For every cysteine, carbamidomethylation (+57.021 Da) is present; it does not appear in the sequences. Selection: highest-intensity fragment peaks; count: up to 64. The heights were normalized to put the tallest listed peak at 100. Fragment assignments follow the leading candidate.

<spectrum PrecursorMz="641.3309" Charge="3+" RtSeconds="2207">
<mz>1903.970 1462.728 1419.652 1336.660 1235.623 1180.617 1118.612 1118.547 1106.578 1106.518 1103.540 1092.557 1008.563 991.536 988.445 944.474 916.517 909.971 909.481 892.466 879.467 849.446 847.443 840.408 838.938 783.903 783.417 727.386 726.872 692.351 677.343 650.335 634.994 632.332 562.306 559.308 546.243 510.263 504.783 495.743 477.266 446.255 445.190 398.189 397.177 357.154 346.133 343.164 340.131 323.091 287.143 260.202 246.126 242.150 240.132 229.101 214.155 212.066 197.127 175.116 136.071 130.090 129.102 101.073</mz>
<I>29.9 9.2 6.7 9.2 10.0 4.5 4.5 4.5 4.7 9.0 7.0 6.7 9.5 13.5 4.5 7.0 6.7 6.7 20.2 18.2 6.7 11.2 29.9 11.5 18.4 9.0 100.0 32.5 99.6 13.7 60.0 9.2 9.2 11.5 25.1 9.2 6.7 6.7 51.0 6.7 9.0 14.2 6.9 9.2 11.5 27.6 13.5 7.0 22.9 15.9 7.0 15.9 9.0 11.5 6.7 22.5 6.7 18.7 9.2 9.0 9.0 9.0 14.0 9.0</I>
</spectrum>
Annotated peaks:
| m/z | ion |
|---|---|
| 175.12 | y1 +R |
| 909.48 | y7 |
| 1008.56 | y8 +V |
| 504.78 | y8 2+ |
| 562.31 | y9 2+ +D |
| 677.34 | y11 2+ +TE |
| 726.87 | y12 2+ +V |
| 783.42 | y13 2+ +I |
| 847.44 | y14 2+ +Q |
| 357.15 | b3 +NNQ |
| 477.27 | y3-NH3 |
| 692.35 | y5-NH3 |
| 892.47 | y7-NH3 |
| 991.54 | y8-NH3 |
| 1106.58 | y9-NH3 |
| 1235.62 | y10-NH3 |
| 1336.66 | y11-NH3 |
| 838.94 | y14-NH3 2+ |
| 212.07 | b2-NH3 |
| 340.13 | b3-NH3 |
| 214.16 | QI-CO internal |
| 242.15 | QI internal |
| 445.19 | VTED internal |
Matches:
* NNQIVTEDVSLSQYRR, probability 0.99
Calculated monoisotopic mass: 1920.9654 Da
Mass error: +2.9 ppm
Explained intensity: 59%
Backbone bonds with an ion: 8 of 15
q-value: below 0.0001

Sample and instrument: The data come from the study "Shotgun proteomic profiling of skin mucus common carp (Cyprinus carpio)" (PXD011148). Species sampled: Cyprinus carpio. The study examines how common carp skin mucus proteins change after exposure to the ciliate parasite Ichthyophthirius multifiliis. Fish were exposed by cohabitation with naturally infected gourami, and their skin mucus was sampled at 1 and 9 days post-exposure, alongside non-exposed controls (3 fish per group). Conditions of this sample: material: skin mucus; treatment: Ichthyophthirius multifiliis exposure by cohabitation; time: 9 days post-exposure; group: exposed 9 days. Enzymatic digestion was performed using trypsin. Acquisition was done on TripleTOF 5600.